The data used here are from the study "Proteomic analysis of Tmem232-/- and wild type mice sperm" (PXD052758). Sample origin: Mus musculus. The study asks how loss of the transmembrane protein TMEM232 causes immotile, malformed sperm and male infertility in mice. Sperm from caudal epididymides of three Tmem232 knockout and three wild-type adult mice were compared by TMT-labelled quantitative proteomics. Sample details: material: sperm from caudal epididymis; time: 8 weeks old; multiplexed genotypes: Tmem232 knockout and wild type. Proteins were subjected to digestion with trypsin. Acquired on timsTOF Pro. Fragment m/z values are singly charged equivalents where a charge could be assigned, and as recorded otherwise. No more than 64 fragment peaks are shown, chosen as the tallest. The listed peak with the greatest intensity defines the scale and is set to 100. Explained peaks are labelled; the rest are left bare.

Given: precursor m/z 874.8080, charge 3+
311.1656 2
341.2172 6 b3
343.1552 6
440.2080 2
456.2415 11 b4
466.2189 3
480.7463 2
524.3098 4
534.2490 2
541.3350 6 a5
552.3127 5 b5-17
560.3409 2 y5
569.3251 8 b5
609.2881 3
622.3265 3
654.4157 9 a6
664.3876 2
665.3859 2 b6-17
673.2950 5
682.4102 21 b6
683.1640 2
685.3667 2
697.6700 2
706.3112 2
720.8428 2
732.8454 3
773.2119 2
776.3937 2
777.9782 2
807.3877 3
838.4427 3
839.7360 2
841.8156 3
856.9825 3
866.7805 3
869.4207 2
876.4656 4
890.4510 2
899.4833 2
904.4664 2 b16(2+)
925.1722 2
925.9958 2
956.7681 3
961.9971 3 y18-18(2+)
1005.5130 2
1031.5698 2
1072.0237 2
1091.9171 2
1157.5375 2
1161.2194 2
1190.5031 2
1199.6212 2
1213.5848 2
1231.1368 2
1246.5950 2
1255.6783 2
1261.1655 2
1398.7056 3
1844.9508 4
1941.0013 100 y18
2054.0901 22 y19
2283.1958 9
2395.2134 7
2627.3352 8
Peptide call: LLNDLLPFC(+57.02)RPGPEGQLAATALQK (90%)
Modified residues: carbamidomethylation on C9
Backbone bonds with an ion: 6 of 23
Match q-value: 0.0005
Protein: Rho guanine nucleotide exchange factor 1 (Arhgef1, Q61210)
Protein positions: 806-829
Organism: Mus musculus
Measured neutral mass: 2621.402 Da